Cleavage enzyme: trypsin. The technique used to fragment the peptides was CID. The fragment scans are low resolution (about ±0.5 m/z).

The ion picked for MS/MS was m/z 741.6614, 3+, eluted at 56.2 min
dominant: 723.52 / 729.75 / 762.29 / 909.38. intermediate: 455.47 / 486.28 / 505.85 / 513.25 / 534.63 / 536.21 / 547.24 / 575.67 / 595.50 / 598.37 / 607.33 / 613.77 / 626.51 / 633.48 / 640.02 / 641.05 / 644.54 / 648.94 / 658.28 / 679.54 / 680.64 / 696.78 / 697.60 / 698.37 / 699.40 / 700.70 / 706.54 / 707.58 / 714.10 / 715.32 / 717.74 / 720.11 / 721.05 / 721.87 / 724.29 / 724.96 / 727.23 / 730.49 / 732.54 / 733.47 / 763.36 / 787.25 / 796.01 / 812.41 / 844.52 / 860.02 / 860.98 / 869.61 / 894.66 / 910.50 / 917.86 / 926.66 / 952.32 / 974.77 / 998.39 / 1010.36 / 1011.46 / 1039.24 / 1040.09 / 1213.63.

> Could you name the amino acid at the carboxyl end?
Lysine (K)

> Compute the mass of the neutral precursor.
Result 2221.962 Da; calc: (m/z − 1.00728) × 3.

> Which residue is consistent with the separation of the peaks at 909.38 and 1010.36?
The step is 100.98; threonine (T) has residue mass 101.05 and matches it.

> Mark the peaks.
486.28: y4 | 762.29: y6 +EM[+15.9949] | 909.38: y7 +F | 1010.36: y8 +T | 505.85: y8++ | 706.54: y11++ +WNT | 844.52: y13++ +FE | 536.21: b4 | 812.41: b6 +FE | 998.39: b7 +W | 1213.63: b9 +NT | 607.33: b9++ | 796.01: b12++ +TFE | 869.61: b13++ +M[+15.9949] | 926.66: b14++ +N | 974.77: b15++ +P | 1039.24: b16++ +Q | 648.94: b10-H2O++ | 763.36: y6 M+1 | 910.50: y7 M+1 | 1011.46: y8 M+1

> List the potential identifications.
YKDEFEWNTTFEM[+15.9949]NPQK
Match probability: 99%
Other possibilities: none close